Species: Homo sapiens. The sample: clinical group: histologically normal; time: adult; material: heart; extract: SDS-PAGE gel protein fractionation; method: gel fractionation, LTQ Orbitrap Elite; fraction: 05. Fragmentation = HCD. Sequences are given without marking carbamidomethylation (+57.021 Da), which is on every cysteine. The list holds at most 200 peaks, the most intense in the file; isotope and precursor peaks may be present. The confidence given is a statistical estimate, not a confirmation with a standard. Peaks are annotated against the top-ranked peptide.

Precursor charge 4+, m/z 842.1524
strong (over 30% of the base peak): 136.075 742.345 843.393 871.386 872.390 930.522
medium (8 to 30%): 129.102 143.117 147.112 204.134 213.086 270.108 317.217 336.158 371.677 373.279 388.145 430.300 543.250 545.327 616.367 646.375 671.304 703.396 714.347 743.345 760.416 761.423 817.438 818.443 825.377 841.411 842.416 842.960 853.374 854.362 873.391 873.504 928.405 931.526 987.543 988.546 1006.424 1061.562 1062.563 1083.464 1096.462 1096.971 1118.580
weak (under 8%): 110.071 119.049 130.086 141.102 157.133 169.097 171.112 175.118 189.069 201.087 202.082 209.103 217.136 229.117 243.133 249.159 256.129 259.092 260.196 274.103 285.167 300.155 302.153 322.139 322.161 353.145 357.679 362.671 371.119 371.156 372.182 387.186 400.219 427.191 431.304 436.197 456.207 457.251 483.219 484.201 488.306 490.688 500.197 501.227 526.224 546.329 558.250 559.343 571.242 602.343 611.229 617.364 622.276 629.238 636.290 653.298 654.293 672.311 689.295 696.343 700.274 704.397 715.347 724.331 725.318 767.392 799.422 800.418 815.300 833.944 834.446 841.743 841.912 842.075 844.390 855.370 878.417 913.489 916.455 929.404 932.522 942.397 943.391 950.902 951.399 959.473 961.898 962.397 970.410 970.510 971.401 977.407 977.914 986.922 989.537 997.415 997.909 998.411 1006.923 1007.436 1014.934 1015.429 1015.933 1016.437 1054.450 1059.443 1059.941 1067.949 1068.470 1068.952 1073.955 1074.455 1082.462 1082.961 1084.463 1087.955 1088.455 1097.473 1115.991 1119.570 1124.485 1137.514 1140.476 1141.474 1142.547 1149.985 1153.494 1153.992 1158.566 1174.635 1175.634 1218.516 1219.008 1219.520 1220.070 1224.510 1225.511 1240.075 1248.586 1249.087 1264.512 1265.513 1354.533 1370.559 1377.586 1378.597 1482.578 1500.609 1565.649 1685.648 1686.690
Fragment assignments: 204.134 y2+, 317.217 y3+, 430.300 y4+, 545.327 y5+, 616.367 y6+, 703.396 y7+, 817.438 y8+, 930.522 y9+, 987.543 y10+, 1118.580 y11+, 285.167 b2+, 543.250 b4+, 671.304 b5+, 336.158 b5++, 742.345 b6+, 371.677 b6++, 871.386 b7+, 436.197 b7++, 1083.464 b9+, 950.902 b17++, 1067.949 b19++, 799.422 y8-H2O+, 800.418 y8-NH3+, 400.219 y8-H2O++, 913.489 y9-NH3+, 457.251 y9-NH3++, 970.510 y10-NH3+, 526.224 b4-NH3+, 653.298 b5-H2O+, 724.331 b6-H2O+, 725.318 b6-NH3+, 362.671 b6-H2O++, 853.374 b7-H2O+, 854.362 b7-NH3+, 427.191 b7-H2O++, 1224.510 b11-NH3+, 1482.578 b13-NH3+, 942.397 b17-NH3++, 1059.443 b19-NH3++, 1115.991 b20-NH3++, 714.347 a6+, 843.393 a7+, 143.117 int(GL-CO), 171.112 int(GL), 189.069 int(MG), 201.087 int(AE), 202.082 int(NS), 213.086 int(PD), 229.117 int(DL), 259.092 int(EE), 270.108 int(PDG), 274.103 int(DGT), 300.155 int(ADL), 302.153 int(LMG), 322.139 int(SAY), 371.156 int(PDGT), 387.186 int(SADL), 388.145 int(NSAD), 500.197 int(PDGTE), 629.238 int(PDGTEE), 136.075 Y immonium, 372.182 b6++ 13C, 431.304 y4+ 13C, 546.329 y5+ 13C, 672.311 b5+ 13C, 704.397 y7+ 13C, 715.347 a6+ 13C, 743.345 b6+ 13C, 818.443 y8+ 13C, 844.390 a7+ 13C, 855.370 b7-NH3+ 13C, 872.390 b7+ 13C, 873.391 b7+ 13C2, 931.526 y9+ 13C, 932.522 y9+ 13C2, 951.399 b17++ 13C, 988.546 y10+ 13C, 1059.941 b19-NH3++ 13C, 1084.463 b9+ 13C, 1225.511 b11-NH3+ 13C
Match: QREEQAEPDGTEEADKSAYLMGLNSADLLKG
Reliability: 0.99
PTMs: none
Elemental formula: C140H225N39O55S
Calculated mass: 3364.5729 Da
Bond coverage: 18 of 30
Protein match: Myosin-7 (MYH7, P12883)
Observed mass: 3364.580 Da
Order not fixed by the main ion series: Q1-R2, P8-D9, G10-S17, A18-Y19, K30-G31